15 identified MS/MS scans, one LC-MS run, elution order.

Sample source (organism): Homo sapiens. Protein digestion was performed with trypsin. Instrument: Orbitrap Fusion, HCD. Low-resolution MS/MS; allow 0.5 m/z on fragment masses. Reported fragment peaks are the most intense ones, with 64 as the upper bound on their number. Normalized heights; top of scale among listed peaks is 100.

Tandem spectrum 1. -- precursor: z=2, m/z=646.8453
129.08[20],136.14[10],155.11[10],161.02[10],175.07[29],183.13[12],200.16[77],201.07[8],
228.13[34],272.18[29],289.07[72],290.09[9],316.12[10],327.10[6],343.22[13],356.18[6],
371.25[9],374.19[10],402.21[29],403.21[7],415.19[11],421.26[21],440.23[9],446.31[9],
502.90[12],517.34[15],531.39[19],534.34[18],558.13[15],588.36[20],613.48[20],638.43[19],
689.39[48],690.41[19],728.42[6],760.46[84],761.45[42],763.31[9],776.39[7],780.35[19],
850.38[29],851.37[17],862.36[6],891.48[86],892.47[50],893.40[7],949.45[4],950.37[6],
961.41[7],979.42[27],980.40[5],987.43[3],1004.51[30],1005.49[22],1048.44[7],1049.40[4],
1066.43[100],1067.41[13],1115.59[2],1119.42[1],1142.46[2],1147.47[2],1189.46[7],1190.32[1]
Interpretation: GCQLMATATLKR, probability 90%
Protein's organism: Homo sapiens
Fragment annotation: {"y8": 891.48, "y7": 760.46, "b3": 289.07, "y8 13C": 892.47, "y6": 689.39, "y7 13C": 761.45, "y9": 1004.51, "b4": 402.21, "y1": 175.07, "b3-NH3": 272.18, "y9 13C": 1005.49, "y5": 588.36, "y6 13C": 690.41, "y4": 517.34, "y9²⁺": 502.90, "b2": 161.02, "a4": 374.19, "y8²⁺": 446.31, "b8": 776.39, "b4 13C": 403.21, "y9-NH3": 987.43, "y10-NH3": 1115.59}

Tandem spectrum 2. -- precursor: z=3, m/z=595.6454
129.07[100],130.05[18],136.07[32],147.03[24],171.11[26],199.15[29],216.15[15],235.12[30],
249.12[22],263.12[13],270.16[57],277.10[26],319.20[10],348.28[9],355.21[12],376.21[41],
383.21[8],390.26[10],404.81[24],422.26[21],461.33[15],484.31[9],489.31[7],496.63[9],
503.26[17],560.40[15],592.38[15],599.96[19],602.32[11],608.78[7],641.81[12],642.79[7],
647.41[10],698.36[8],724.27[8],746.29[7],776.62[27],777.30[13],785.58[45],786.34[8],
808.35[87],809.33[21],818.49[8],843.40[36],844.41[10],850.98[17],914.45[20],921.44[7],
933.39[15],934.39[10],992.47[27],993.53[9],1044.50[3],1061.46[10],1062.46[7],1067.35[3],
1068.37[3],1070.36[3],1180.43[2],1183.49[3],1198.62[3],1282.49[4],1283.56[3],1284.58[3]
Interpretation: SKEELHQDCLVLATAK, probability 90%
Protein's organism: Homo sapiens
Fragment annotation: {"y1-H2O": 129.07, "y14²⁺": 785.58, "b2-NH3": 199.15, "y1": 147.03, "y11²⁺": 599.96, "y5": 503.26, "b10²⁺": 592.38, "b2": 216.15, "y9": 933.39, "b11²⁺": 641.81, "y6": 602.32, "y12-H2O²⁺": 647.41, "y9 13C": 934.39, "y10": 1061.46, "y3": 319.20, "y4": 390.26, "b8²⁺": 484.31, "y8": 818.49, "b6": 724.27, "y10 13C": 1062.46, "b11": 1282.49, "y10-NH3": 1044.50, "b11 13C": 1283.56, "y11": 1198.62, "b10": 1183.49, "b9": 1070.36, "y11-H2O": 1180.43}

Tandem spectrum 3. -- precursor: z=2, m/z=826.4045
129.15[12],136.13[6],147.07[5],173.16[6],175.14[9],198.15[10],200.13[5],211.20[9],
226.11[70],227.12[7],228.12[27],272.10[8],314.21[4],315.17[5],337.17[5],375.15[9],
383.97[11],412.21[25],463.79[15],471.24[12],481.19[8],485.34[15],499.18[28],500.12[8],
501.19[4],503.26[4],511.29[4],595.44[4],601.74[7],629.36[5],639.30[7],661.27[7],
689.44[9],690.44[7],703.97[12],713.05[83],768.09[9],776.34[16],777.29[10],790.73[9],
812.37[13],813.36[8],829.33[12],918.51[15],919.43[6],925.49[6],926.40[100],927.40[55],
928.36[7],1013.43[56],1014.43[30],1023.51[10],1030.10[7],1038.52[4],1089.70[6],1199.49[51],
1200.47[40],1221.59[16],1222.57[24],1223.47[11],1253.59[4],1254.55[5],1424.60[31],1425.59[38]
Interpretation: VQPQWSPPAGTQPCR, probability 90%
Protein's organism: Homo sapiens
Fragment annotation: {"y9": 926.40, "y13²⁺": 713.05, "y10": 1013.43, "y9 13C": 927.40, "y11": 1199.49, "y11 13C": 1200.47, "y13": 1424.60, "y10 13C": 1014.43, "b2": 228.12, "y9²⁺": 463.79, "y8-NH3": 812.37, "y13-H2O²⁺": 703.97, "y8": 829.33, "b2-NH3": 211.20, "y1": 175.14, "y3": 375.15, "y8-NH3 13C": 813.36, "b5": 639.30, "y6": 661.27, "a2": 200.13, "y4": 503.26}

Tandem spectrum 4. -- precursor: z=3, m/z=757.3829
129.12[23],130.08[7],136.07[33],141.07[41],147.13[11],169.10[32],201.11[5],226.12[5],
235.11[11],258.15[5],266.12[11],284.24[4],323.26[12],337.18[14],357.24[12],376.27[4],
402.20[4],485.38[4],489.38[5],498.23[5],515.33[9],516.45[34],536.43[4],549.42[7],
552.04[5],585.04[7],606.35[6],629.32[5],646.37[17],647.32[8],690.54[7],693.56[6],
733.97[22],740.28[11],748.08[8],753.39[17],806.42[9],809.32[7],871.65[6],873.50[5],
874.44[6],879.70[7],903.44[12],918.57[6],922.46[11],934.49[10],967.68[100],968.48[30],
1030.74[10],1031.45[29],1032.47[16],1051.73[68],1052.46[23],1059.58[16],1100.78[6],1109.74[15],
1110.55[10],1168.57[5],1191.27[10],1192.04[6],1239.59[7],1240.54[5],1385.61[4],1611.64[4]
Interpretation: APPAPPKPEPGEAPGASQCMPLK, probability 90%
Protein's organism: Homo sapiens
Fragment annotation: {"y19²⁺": 967.68, "y21²⁺": 1051.73, "a2": 141.07, "y10²⁺": 516.45, "b2": 169.10, "y10": 1031.45, "y1-H2O": 129.12, "y22³⁺": 733.97, "y10 13C": 1032.47, "b4": 337.18, "y3": 357.24, "y1": 147.13, "b3": 266.12, "y9": 934.49, "y7": 806.42, "b13": 1239.59, "b12²⁺": 585.04, "y14²⁺": 693.56, "b12": 1168.57, "b13 13C": 1240.54, "y11²⁺": 552.04, "y14": 1385.61, "y16": 1611.64}

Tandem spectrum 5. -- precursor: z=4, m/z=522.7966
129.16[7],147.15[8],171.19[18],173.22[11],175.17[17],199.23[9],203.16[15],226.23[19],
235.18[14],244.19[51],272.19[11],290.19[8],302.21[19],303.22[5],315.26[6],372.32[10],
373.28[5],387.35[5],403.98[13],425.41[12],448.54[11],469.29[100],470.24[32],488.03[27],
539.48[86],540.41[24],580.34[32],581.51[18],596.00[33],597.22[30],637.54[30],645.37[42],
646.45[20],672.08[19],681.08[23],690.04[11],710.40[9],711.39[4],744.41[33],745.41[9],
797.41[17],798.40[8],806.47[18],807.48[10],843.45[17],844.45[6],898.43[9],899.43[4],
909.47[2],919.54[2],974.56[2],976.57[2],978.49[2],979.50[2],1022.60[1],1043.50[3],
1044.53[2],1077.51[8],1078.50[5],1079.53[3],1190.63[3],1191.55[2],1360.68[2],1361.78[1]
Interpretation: RPKPLVDPACITSIQPGAPK, probability 90%
Protein's organism: Homo sapiens
Fragment annotation: {"y5": 469.29, "b10²⁺": 539.48, "y2": 244.19, "b11²⁺": 596.00, "y6-NH3": 580.34, "y5 13C": 470.24, "b12-H2O²⁺": 637.54, "b9²⁺": 488.03, "b13-H2O²⁺": 681.08, "a2 or y2-H2O": 226.23, "b7": 806.47, "y8": 797.41, "y5²⁺": 235.18, "b7²⁺": 403.98, "b13²⁺": 690.04, "y4": 372.32, "b7 13C": 807.48, "y7": 710.40, "y9": 898.43, "y8 13C": 798.40, "b10": 1077.51, "y1": 147.15, "y3": 315.26, "b10 13C": 1078.50, "y7 13C": 711.39, "y9 13C": 899.43, "b11": 1190.63, "b9": 974.56, "b13-H2O": 1360.68, "b11 13C": 1191.55}

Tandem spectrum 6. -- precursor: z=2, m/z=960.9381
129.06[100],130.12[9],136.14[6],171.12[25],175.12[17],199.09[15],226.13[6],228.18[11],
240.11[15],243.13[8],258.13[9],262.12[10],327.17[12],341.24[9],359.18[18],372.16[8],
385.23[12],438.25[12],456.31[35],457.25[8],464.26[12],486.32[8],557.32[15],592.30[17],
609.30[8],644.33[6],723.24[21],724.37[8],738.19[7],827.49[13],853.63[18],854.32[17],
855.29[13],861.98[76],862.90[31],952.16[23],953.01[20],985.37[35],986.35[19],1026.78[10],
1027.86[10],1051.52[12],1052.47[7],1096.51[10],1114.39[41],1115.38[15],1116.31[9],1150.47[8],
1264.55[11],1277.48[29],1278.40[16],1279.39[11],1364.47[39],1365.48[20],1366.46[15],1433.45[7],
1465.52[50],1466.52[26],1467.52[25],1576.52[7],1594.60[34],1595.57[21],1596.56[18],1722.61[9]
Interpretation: VVKETSYEMMMQCVSR, probability 90%
Protein's organism: Homo sapiens
Fragment annotation: {"y14²⁺": 861.98, "y12": 1465.52, "y9": 1114.39, "y11": 1364.47, "y8": 985.37, "b4": 456.31, "y13": 1594.60, "y10": 1277.48, "y12 13C": 1466.52, "a2": 171.12, "parent-H2O²⁺": 952.16, "y13 13C": 1595.57, "y6": 723.24, "y11 13C": 1365.48, "y8 13C": 986.35, "y5": 592.30, "y7": 854.32, "y1": 175.12, "y10 13C": 1278.40, "b2": 199.09, "y9 13C": 1115.38, "b5": 557.32, "b3": 327.17, "y4": 464.26, "b4-H2O": 438.25, "y2": 262.12, "y14": 1722.61, "y6 13C": 724.37, "b4 13C": 457.25, "y13-H2O": 1576.52, "b6": 644.33, "immonium Y": 136.14}

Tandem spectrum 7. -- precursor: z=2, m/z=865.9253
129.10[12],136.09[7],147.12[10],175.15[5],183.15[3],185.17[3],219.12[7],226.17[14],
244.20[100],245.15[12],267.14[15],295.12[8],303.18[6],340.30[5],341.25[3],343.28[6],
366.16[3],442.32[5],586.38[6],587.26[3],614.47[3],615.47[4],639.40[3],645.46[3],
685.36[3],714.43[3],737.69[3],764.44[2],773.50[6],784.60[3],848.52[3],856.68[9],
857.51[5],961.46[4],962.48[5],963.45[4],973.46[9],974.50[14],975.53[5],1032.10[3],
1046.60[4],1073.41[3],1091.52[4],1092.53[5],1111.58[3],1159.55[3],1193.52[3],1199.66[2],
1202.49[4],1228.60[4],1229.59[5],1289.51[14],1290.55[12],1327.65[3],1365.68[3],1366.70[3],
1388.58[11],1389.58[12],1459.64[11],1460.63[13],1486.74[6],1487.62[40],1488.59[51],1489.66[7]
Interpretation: YMACCLLYRGDVVPK, probability 90%
Fragment annotation: {"y2": 244.20, "b13": 1487.62, "a2": 267.14, "y2-H2O": 226.17, "b11": 1289.51, "y1-H2O": 129.10, "b11 13C": 1290.55, "a13": 1459.64, "b12": 1388.58, "y1": 147.12, "parent-H2O²⁺": 856.68, "b2": 295.12, "y3": 343.28, "y4": 442.32, "b8": 961.46, "y9": 1046.60, "b3": 366.16, "y6": 614.47, "y12": 1365.68, "b6": 685.36}

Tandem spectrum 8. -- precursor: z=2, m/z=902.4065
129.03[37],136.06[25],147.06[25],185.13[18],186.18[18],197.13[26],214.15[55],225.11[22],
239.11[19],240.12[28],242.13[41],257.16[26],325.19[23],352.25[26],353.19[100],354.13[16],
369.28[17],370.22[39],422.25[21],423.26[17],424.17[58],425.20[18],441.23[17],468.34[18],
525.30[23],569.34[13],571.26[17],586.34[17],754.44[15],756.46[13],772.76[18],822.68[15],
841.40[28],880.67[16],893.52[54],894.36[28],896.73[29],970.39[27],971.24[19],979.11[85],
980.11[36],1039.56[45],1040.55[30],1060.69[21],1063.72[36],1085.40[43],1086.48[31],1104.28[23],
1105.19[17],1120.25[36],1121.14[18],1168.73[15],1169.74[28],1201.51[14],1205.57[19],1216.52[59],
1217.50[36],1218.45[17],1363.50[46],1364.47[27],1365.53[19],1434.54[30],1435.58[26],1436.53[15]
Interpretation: QLQAFMDESTQCFQK, probability 90%
Protein's organism: Homo sapiens
Fragment annotation: {"b3-NH3": 353.19, "y10": 1216.52, "b4-NH3": 424.17, "a2": 214.15, "parent-H2O²⁺": 893.52, "y11": 1363.50, "y9": 1085.40, "b2": 242.13, "b3": 370.22, "y1-H2O": 129.03, "y10 13C": 1217.50, "y9 13C": 1086.48, "y12": 1434.54, "y7": 841.40, "y8": 970.39, "y11 13C": 1364.47, "b3-H2O": 352.25, "y2-H2O": 257.16, "y12 13C": 1435.58, "y1": 147.06, "y4": 525.30, "b2-NH3": 225.11, "y3": 422.25, "y8 13C": 971.24, "b4-NH3 13C": 425.20, "b5-NH3": 571.26, "b4": 441.23, "b3-NH3 13C": 354.13, "y6": 754.44}

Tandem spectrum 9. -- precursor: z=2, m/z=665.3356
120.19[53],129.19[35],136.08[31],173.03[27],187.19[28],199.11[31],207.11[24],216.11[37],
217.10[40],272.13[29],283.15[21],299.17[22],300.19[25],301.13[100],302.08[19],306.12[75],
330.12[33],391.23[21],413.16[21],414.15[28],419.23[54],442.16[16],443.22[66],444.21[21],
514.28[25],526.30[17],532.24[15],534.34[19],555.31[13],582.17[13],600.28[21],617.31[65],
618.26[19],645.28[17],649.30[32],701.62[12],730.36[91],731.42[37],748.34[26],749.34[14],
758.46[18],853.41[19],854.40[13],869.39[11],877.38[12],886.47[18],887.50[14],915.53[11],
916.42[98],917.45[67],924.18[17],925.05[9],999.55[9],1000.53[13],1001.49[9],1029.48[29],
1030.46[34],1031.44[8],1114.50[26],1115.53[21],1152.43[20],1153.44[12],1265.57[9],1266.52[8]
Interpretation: DGQLWLCAPQAK, probability 90%
Fragment annotation: {"b3": 301.13, "y8": 916.42, "y7": 730.36, "y8 13C": 917.45, "y4": 443.22, "y6": 617.31, "y7 13C": 731.42, "y9": 1029.48, "b4": 414.15, "b2": 173.03, "y5": 514.28, "y4 13C": 444.21, "b3-H2O": 283.15, "b5": 600.28, "y6 13C": 618.26, "b5-H2O": 582.17, "b8-H2O": 869.39}

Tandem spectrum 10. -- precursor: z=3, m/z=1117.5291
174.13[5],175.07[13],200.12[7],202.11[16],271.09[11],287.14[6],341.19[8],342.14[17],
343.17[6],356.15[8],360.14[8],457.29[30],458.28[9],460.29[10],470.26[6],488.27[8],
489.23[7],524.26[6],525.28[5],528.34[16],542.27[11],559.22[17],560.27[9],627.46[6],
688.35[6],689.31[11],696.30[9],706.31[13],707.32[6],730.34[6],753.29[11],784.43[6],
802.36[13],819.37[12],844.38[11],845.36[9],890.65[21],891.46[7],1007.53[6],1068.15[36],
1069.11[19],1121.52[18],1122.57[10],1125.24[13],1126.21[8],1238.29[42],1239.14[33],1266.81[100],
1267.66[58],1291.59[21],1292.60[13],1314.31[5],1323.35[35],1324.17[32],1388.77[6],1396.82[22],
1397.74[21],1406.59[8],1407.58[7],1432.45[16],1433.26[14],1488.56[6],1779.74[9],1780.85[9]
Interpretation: NSSAQAFLGPENPEEPYLDGINYNCVAPGKR, probability 90%
Protein's organism: Homo sapiens
Fragment annotation: {"y23²⁺": 1266.81, "y22²⁺": 1238.29, "y19²⁺": 1068.15, "y24²⁺": 1323.35, "y4": 457.29, "y25²⁺": 1396.82, "y12": 1291.59, "y16²⁺": 890.65, "y10": 1121.52, "b4-H2O": 342.14, "b6": 559.22, "b2": 202.11, "y5": 528.34, "y26²⁺": 1432.45, "b7": 706.31, "y12 13C": 1292.60, "b8-NH3": 802.36, "y1": 175.07, "y20²⁺": 1125.24, "b8": 819.37, "b6-NH3": 542.27, "b3-H2O": 271.09, "b7-NH3": 689.31, "y8": 844.38, "a5": 460.29, "y10 13C": 1122.57, "y16": 1779.74, "y4 13C": 458.28, "y16 13C": 1780.85, "b4 or y3": 360.14, "b5": 488.27, "y13": 1406.59, "y13 13C": 1407.58, "y6": 627.46, "y9": 1007.53, "y7": 730.34, "b7 13C": 707.32, "b5-H2O": 470.26, "b7-H2O": 688.35, "a2": 174.13, "y24-H2O²⁺": 1314.31}

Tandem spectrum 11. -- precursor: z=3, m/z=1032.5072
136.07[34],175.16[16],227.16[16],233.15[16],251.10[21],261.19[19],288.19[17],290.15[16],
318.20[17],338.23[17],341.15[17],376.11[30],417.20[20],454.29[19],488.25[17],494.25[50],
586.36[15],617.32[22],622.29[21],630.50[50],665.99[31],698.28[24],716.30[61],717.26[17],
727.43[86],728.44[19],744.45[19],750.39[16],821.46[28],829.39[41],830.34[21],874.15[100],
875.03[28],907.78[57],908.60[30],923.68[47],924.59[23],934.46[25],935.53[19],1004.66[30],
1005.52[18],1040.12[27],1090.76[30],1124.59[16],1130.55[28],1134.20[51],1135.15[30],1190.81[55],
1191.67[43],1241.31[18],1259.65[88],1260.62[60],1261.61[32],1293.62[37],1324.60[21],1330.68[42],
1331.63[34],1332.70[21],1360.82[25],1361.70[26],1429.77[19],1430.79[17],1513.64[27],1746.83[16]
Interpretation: MEDPGSVLSTACGTPGYVAPEVLAQKPYSK, probability 90%
Protein's organism: Homo sapiens
Fragment annotation: {"y16²⁺": 874.15, "y11": 1259.65, "y21³⁺": 727.43, "b7": 716.30, "y11 13C": 1260.62, "y27³⁺": 907.78, "y23²⁺": 1190.81, "y22²⁺": 1134.20, "y11²⁺": 630.50, "y4": 494.25, "y12": 1330.68, "b8": 829.39, "y12 13C": 1331.63, "immonium Y": 136.07, "y12²⁺": 665.99, "y19²⁺": 1004.66, "b3": 376.11, "y21²⁺": 1090.76, "y7": 821.46, "y20²⁺": 1040.12, "y27²⁺": 1360.82, "y8": 934.46, "b7-H2O": 698.28, "b6": 617.32, "y5": 622.29, "b8 13C": 830.34, "y13": 1429.77, "y8 13C": 935.53, "b2": 261.19, "y13 13C": 1430.79, "b7 13C": 717.26, "a2": 233.15, "y6": 750.39, "y16": 1746.83}

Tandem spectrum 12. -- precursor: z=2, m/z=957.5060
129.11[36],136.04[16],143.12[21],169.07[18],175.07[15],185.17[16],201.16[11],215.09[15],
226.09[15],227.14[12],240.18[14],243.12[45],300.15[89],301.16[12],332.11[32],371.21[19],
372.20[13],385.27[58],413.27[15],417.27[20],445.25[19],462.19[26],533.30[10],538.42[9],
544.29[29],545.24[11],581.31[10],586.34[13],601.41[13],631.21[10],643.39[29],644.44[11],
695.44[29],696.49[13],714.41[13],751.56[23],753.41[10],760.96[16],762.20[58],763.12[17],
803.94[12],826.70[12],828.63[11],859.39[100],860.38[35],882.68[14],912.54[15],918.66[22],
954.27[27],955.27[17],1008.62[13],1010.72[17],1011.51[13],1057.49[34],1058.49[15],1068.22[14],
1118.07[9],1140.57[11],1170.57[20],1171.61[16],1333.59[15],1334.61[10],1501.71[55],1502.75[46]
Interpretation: LEGIPAYIVVPQTAPDCK, probability 90%
Protein's organism: Homo sapiens
Fragment annotation: {"y8": 859.39, "b3": 300.15, "a4": 385.27, "y7": 762.20, "y14": 1501.71, "y14 13C": 1502.75, "b2": 243.12, "y1-H2O": 129.11, "y8 13C": 860.38, "y10": 1057.49, "y4": 462.19, "y14²⁺": 751.56, "y11": 1170.57, "y7 13C": 763.12, "immonium Y": 136.04, "y11 13C": 1171.61, "b2-NH3": 226.09, "b4": 413.27, "y12": 1333.59, "a2": 215.09, "y10 13C": 1058.49, "y5": 533.30, "b6": 581.31, "y12 13C": 1334.61}

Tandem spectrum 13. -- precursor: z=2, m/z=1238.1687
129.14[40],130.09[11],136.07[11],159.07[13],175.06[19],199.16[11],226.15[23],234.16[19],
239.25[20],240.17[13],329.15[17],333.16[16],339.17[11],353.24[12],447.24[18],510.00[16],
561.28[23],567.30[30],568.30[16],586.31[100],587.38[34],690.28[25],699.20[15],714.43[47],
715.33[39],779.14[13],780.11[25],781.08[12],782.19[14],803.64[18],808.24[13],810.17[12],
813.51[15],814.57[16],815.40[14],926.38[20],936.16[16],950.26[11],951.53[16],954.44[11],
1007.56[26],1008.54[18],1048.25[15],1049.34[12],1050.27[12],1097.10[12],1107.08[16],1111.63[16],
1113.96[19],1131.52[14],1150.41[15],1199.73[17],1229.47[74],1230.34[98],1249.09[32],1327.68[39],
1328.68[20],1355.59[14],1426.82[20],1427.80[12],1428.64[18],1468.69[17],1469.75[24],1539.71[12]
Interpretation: QQLLTLRELEMIGFIENNVSK, probability 90%
Modified residues: none | Explained intensity: 27% | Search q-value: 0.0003 | Protein's organism: Homo sapiens
Fragment annotation: {"parent-H2O²⁺": 1229.47, "y1-H2O": 129.14, "a11": 1327.68, "b5-NH3": 567.30, "y9": 1007.56, "y6": 690.28, "y5": 561.28, "y2": 234.16, "y9 13C": 1008.54, "y4": 447.24, "b12": 1468.69, "y3": 333.16, "b11": 1355.59, "b3-NH3": 353.24}

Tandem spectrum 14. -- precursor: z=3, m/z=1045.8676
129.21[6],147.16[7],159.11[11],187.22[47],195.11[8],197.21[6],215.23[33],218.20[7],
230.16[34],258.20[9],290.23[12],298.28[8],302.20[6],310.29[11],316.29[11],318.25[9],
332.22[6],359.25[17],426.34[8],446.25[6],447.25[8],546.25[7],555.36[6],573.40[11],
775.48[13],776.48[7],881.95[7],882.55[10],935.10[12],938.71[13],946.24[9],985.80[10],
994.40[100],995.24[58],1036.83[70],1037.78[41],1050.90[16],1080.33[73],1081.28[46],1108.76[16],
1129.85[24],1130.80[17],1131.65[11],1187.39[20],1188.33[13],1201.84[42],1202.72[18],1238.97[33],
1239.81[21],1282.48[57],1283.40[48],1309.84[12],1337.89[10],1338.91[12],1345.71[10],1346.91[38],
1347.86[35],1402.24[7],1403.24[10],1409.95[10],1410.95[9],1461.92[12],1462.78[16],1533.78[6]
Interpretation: TLTQESCDVSPVLTQAMEALQDRPVLYK, probability 90%
Protein's organism: Homo sapiens
Fragment annotation: {"y19²⁺": 1080.33, "y18²⁺": 1036.83, "y23²⁺": 1282.48, "a2": 187.22, "y24²⁺": 1346.91, "b2": 215.23, "y22²⁺": 1238.97, "y20²⁺": 1129.85, "y21²⁺": 1187.39, "y12": 1462.78, "y16²⁺": 938.71, "y6": 775.48, "y2": 310.29, "b3": 316.29, "b5": 573.40, "y24-H2O²⁺": 1337.89, "a13": 1345.71, "b3-H2O": 298.28, "b4-H2O": 426.34, "y6 13C": 776.48, "y1": 147.16, "y15²⁺": 881.95, "b2-H2O": 197.21, "y13": 1533.78, "y1-H2O": 129.21, "b5-H2O": 555.36, "y7²⁺": 446.25}

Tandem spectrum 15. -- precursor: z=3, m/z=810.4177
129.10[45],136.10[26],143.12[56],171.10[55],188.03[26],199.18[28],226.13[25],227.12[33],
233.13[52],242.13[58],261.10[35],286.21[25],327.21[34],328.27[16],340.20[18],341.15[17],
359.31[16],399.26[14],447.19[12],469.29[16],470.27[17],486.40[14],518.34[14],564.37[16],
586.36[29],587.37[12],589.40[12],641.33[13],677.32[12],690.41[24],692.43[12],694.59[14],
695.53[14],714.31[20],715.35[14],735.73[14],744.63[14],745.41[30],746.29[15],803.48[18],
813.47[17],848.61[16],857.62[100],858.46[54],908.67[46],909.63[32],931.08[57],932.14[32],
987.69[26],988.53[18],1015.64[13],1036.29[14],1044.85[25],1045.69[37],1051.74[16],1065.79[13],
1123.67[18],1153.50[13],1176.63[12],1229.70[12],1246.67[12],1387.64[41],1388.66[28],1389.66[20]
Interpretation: AVAVDLFPQTPHCEMLILFER, probability 90%
Protein's organism: Homo sapiens
Fragment annotation: {"y14²⁺": 857.62, "b3": 242.13, "y15²⁺": 931.08, "a2": 143.12, "b2": 171.10, "y11": 1387.64, "y11 13C": 1388.66, "y16²⁺": 987.69, "y3²⁺": 226.13, "y17²⁺": 1044.85, "y2-H2O": 286.21, "b13²⁺": 690.41, "b8": 813.47, "y4": 564.37, "y14-H2O²⁺": 848.61, "y11²⁺": 694.59, "y9": 1153.50, "y5": 677.32}